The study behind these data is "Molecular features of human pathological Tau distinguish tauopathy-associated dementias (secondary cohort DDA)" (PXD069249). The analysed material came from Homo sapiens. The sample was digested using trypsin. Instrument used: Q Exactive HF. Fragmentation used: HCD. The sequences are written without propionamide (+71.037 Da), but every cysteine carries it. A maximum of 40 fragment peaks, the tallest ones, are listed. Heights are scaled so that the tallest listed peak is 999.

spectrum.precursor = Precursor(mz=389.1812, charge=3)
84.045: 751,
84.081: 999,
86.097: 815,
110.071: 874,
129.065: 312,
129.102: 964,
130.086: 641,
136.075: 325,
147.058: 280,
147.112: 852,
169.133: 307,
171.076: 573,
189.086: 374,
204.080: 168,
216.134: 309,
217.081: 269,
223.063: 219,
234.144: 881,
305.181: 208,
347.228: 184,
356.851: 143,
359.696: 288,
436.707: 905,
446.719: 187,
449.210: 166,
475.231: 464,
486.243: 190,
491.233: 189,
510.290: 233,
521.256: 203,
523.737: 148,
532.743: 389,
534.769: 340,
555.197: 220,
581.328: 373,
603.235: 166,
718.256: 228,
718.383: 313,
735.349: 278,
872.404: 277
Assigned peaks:
ion	m/z
imm K-NH3	84.081
imm L/I	86.097
imm H	110.071
y1-H2O	129.102
y1-NH3	130.086
imm Y	136.075
y1	147.112
a2	189.086
y2-H2O	216.134
b2	217.081
y2	234.144
y3	347.228
y6^2+	359.696
y7^2+	446.719
y8^2+	475.231
y4	510.290
y9-H2O^2+	523.737
y9^2+	532.743
y5	581.328
y6	718.383
Candidate: TDGCHAYLSK
Est. probability: 0.99
Chemical formula: C49H76N14O17S | Explained intensity: 62% | Bonds covered: 9 of 9 | Protein: Adenylyl cyclase-associated protein 1 (CAP1, Q01518) | Precursor neutral mass: 1164.522 Da | Order not fixed by the main ion series: none
Apparently also in the isolation window: VPVHDVTDASK, 3+, precursor 389.87. Ions: y3 305.181, y5 521.256, y7 735.349, y8 872.404